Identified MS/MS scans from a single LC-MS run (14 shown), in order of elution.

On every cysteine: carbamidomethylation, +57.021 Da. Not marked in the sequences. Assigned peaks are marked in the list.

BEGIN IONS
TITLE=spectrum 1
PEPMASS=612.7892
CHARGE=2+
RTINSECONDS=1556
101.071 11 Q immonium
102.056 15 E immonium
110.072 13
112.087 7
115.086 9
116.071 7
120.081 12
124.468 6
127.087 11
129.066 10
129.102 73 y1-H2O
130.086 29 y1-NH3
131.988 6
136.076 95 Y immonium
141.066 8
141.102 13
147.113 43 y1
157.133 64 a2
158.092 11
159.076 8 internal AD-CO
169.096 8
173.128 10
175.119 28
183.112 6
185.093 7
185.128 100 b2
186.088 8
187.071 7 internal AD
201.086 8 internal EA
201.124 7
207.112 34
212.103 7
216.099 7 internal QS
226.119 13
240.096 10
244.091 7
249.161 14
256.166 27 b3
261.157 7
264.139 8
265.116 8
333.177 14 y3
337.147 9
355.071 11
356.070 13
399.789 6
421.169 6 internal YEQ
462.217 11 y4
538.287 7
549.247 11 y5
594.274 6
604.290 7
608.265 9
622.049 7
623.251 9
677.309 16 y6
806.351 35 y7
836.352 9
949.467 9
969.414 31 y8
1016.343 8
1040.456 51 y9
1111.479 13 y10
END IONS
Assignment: LAAYEQSEADK
Confidence in the match: secure, 99%
Theoretical neutral mass: 1223.5670 Da; From protein: Band 7 domain-containing protein (D9Q98_005035, A0A9D4TNB9); Neutral mass: 1223.564 Da

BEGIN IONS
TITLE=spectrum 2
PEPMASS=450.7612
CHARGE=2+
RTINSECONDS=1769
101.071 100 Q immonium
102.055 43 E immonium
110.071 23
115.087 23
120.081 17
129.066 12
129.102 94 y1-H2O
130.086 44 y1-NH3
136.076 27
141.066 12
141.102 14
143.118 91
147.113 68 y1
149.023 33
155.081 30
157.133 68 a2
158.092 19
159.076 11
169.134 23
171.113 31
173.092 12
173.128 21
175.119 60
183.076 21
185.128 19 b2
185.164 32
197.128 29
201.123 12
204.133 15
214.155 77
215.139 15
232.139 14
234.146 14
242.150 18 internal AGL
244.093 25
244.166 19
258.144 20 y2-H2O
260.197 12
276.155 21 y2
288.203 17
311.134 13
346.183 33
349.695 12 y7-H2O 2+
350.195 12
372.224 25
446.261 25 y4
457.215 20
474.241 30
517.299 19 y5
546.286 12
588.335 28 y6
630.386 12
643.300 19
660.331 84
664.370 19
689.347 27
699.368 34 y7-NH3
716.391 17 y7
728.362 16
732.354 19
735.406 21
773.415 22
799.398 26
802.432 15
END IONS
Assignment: ALQAAGLEK
Confidence in the match: secure, 99%
Theoretical neutral mass: 899.5076 Da; From protein: 3-oxoacyl-[acyl-carrier-protein] synthase (D9Q98_002568, A0A9D4TTG6); Neutral mass: 899.508 Da

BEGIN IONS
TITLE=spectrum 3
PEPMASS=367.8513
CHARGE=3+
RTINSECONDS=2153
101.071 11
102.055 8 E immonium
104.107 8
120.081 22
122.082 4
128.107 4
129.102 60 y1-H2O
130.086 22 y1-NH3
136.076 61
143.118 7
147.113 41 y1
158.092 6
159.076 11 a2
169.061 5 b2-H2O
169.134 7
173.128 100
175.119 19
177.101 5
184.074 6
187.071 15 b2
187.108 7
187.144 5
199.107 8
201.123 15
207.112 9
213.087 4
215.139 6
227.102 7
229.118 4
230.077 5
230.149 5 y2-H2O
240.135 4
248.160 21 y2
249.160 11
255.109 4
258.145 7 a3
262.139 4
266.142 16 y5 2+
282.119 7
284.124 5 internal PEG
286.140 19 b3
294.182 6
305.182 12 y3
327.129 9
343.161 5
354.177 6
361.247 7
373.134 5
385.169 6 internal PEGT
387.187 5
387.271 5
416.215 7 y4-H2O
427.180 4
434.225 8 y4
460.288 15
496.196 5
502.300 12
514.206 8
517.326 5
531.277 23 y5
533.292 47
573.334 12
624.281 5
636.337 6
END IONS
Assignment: DAVEGVPEGTK
Confidence in the match: secure, 99%
Theoretical neutral mass: 1100.5350 Da; From protein: Antifreeze protein (D9Q98_007846, A0A9D4THN4); Neutral mass: 1100.532 Da

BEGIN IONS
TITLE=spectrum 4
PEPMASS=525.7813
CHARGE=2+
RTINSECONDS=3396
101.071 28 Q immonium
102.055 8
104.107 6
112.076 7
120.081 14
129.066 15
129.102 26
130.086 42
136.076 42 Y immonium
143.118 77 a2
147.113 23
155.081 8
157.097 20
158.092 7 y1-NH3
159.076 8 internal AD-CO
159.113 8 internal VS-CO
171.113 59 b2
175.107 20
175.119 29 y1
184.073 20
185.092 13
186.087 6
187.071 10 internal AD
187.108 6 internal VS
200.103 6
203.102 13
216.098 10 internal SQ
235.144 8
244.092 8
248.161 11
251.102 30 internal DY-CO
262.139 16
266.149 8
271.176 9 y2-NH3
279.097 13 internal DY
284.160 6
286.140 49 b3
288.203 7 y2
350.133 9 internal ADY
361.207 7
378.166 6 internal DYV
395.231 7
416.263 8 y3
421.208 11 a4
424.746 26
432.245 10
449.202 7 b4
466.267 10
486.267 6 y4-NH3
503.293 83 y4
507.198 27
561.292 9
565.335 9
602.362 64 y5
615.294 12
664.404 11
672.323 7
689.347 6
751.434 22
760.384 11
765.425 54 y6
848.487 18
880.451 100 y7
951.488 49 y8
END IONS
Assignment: VADYVSQLR
Confidence in the match: secure, 99%
Theoretical neutral mass: 1049.5506 Da; From protein: Ferritin (D9Q98_008599, A0A9D4YTW1); Neutral mass: 1049.548 Da
Probable co-eluting peptide: GAANSVQDAAQEAVDK, 3+, precursor 525.25. Ions: b2 129.07, y1 147.11, b3 200.10, y2 262.14, y3 361.21, y4 432.25, y5 561.29, y6 689.35, y7 760.38

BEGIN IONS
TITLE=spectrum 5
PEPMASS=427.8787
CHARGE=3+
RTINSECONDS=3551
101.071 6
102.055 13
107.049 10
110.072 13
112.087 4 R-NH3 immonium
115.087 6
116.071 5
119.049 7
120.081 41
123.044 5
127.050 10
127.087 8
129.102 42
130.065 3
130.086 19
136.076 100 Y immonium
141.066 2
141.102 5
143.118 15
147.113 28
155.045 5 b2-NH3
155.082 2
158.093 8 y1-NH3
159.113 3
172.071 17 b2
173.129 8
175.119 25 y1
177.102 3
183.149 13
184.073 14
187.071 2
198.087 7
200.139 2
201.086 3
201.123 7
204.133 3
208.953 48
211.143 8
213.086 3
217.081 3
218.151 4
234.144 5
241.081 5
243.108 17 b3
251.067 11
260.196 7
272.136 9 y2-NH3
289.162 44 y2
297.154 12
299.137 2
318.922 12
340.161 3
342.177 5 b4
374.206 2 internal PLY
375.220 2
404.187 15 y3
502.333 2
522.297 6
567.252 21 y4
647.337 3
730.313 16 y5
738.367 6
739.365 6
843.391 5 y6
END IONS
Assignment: GNAVPLYYDNR
Confidence in the match: secure, 99%
Theoretical neutral mass: 1280.6149 Da; From protein: Ribulose bisphosphate carboxylase small subunit, chloroplastic (RBCS, A0A9D4TMP7); Neutral mass: 1280.614 Da

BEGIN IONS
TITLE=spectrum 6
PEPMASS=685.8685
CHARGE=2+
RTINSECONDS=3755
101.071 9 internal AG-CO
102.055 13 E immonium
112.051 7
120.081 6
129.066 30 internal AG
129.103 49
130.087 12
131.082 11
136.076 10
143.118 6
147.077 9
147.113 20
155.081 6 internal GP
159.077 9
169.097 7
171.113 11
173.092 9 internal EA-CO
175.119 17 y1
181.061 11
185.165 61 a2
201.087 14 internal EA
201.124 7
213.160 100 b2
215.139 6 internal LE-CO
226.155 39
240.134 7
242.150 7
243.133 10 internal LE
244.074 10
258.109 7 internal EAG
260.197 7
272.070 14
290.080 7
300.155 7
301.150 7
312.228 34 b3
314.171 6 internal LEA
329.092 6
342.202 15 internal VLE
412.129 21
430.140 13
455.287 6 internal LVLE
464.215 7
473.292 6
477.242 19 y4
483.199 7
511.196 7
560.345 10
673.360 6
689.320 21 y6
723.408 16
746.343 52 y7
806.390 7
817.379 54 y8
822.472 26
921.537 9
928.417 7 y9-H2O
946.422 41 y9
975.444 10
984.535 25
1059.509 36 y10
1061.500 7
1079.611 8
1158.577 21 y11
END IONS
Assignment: VLVLEAGPDNTSR
Confidence in the match: secure, 99%
Theoretical neutral mass: 1369.7201 Da; From protein: Glucose-methanol-choline oxidoreductase N-terminal domain-containing protein (D9Q98_002402, A0A9D4Z084); Neutral mass: 1369.722 Da
Probable co-eluting peptide: ECGTVVYSNVIK, 2+, precursor 684.85. Ions: y1 147.11, y2 260.20, b2 290.08, y6 723.41, y7 822.47, y8 921.54, y10 1079.61

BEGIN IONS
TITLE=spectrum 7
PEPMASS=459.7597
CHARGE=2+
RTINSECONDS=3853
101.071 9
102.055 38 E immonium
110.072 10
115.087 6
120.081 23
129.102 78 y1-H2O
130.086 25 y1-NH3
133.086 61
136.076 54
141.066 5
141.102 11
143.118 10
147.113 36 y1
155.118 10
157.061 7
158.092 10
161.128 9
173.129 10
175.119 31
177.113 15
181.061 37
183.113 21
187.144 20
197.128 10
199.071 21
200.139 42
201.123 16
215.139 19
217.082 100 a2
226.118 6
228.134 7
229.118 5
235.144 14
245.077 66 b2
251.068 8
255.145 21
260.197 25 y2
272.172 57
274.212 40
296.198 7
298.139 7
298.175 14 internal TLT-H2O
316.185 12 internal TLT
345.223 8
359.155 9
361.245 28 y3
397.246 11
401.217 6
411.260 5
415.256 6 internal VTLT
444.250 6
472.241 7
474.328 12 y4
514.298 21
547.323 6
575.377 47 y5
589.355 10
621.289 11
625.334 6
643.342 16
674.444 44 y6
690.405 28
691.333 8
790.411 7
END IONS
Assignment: DEVTLTLK
Confidence in the match: secure, 99%
Theoretical neutral mass: 917.5070 Da; Neutral mass: 917.505 Da

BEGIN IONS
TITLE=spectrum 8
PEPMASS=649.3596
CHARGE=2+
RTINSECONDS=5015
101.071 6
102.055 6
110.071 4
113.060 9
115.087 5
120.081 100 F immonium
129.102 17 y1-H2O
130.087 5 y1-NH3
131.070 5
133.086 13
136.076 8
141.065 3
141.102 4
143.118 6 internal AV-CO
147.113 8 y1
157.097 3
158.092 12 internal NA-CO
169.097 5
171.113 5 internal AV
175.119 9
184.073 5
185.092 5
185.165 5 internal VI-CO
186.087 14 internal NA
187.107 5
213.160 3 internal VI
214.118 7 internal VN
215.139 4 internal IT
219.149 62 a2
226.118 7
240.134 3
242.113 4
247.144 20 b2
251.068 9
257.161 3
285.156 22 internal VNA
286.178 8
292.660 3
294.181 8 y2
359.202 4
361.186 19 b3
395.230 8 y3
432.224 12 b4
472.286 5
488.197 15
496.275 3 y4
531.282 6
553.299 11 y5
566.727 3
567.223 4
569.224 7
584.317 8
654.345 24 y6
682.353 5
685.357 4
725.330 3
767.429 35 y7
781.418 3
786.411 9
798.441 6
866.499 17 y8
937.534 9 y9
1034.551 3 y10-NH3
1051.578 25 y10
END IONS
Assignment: FVNAVITGTTFK
Confidence in the match: secure, 99%
Theoretical neutral mass: 1296.7078 Da; From protein: Thylakoid lumenal 17.4 kDa protein, chloroplastic (D9Q98_006787, A0A9D4TIZ2); Neutral mass: 1296.705 Da

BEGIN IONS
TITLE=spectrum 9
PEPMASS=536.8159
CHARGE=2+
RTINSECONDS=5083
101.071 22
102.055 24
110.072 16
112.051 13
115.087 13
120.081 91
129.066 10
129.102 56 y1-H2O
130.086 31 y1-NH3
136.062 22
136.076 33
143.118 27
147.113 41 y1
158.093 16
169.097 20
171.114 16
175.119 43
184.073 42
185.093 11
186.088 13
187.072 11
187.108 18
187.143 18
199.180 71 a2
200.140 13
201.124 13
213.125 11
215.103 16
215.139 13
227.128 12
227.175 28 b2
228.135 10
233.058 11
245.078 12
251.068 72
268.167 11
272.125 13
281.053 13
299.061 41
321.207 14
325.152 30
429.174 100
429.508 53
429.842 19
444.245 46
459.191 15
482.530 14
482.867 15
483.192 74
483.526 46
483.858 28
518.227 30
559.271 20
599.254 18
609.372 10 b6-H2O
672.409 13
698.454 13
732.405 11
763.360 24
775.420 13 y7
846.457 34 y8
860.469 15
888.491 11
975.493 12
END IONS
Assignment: ILATLDALDK
Confidence in the match: probable, 90%
Theoretical neutral mass: 1071.6176 Da; From protein: Uncharacterized protein (D9Q98_003996, A0A9D4YXP4); Neutral mass: 1071.617 Da

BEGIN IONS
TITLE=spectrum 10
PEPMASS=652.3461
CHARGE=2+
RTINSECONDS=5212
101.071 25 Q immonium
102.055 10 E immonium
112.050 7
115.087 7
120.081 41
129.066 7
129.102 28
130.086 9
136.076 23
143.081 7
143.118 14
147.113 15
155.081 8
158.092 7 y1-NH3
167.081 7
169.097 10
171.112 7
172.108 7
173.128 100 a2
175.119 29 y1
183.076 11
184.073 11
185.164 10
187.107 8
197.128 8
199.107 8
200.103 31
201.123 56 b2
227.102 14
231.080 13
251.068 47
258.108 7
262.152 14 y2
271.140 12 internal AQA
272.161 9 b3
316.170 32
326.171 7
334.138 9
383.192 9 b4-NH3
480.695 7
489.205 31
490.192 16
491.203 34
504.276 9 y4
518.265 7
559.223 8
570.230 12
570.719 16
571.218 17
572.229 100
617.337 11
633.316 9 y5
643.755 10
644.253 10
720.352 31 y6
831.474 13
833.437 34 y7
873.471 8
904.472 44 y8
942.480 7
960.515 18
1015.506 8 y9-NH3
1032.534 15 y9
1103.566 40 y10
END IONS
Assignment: TVAQALSELESR
Confidence in the match: secure, 99%
Theoretical neutral mass: 1302.6779 Da; From protein: Eukaryotic translation initiation factor 4B (D9Q98_006271, A0A9D4Z167); Neutral mass: 1302.678 Da

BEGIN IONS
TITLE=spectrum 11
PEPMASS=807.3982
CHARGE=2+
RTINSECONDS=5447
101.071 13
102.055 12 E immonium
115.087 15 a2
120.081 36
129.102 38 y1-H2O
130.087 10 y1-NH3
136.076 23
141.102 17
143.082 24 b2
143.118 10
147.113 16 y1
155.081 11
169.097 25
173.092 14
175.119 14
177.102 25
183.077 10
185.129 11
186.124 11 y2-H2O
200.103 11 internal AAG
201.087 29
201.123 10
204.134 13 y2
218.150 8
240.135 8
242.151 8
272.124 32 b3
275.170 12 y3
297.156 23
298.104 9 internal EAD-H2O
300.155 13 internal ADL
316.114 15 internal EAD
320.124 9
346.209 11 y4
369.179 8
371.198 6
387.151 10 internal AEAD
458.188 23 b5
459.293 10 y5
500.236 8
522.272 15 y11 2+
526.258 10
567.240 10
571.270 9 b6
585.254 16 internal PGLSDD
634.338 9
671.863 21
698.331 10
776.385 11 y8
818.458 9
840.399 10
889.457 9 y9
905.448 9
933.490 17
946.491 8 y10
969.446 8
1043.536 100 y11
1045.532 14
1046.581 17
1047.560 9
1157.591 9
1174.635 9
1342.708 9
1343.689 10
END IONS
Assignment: AAEADLPGLSDDIAAGK
Confidence in the match: probable, 90%
Theoretical neutral mass: 1612.7944 Da; From protein: Carboxypeptidase (D9Q98_007423, A0A9D4TM28); Neutral mass: 1612.782 Da

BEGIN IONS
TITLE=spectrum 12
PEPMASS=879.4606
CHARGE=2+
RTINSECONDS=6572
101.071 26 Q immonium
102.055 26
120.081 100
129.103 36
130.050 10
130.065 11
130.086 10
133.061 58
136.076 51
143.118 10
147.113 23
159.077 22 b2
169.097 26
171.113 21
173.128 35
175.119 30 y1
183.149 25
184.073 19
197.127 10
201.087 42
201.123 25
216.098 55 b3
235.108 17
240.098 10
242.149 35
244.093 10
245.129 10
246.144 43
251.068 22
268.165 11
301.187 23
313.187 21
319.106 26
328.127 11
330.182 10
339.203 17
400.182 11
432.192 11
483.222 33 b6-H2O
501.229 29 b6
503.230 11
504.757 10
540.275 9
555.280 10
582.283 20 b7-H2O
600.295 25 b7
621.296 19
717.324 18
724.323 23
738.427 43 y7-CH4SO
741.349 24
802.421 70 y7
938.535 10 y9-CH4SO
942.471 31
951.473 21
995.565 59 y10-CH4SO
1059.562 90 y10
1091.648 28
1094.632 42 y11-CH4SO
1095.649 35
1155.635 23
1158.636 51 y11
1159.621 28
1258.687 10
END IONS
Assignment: TGGLGDVVGSLPIAM(+15.99)AQR
Confidence in the match: probable, 90%
Theoretical neutral mass: 1756.9142 Da; From protein: Starch synthase, chloroplastic/amyloplastic (D9Q98_001920, A0A9D4TWM7); Neutral mass: 1756.907 Da

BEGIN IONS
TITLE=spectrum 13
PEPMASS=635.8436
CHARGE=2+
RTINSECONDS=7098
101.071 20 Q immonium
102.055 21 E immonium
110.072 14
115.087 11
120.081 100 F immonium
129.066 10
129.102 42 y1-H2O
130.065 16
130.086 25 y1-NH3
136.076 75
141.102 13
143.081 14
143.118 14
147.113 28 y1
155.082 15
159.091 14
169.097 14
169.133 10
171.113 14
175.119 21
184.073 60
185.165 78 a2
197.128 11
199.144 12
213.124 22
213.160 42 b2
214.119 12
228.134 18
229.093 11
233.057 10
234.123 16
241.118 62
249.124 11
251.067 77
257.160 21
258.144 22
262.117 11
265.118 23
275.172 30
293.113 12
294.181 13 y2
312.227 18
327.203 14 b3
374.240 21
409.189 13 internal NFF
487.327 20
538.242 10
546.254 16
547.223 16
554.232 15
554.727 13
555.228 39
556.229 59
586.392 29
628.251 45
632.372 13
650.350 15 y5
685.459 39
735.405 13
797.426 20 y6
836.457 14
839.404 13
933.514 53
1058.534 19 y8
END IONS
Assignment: LVNFFVQEFK
Confidence in the match: secure, 99%
Theoretical neutral mass: 1269.6758 Da; Neutral mass: 1269.673 Da

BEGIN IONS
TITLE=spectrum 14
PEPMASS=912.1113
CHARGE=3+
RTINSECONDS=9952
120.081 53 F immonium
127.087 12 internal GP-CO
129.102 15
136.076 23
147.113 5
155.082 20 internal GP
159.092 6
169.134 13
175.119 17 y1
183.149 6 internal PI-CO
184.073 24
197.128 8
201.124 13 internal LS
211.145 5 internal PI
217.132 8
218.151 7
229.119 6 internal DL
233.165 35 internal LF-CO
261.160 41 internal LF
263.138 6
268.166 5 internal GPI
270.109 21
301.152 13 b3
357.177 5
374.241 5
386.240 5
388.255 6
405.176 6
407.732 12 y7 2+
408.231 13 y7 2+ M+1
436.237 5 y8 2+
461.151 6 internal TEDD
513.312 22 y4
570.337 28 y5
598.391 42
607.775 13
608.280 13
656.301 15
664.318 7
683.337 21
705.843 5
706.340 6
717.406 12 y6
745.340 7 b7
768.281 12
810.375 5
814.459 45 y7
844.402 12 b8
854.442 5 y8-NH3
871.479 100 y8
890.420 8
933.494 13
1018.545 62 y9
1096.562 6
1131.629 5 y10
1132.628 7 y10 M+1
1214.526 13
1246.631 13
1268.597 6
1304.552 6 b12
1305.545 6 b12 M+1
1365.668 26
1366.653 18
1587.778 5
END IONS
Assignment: VSNLSEDVTEDDLADLFGPFGPIQR
Confidence in the match: secure, 99%
Theoretical neutral mass: 2733.3134 Da; From protein: Eukaryotic translation initiation factor 3 subunit G (D9Q98_000426, A0A9D4TYA9); Neutral mass: 2733.312 Da

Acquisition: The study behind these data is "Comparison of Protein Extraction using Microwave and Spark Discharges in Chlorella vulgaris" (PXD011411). Species sampled: Chlorella vulgaris. Recorded for this sample: material: whole cells; treatment: spark discharge; extract: pellet; time: directly processed. The digestion used trypsin. The spectra come from Q Exactive, and fragmentation was by HCD.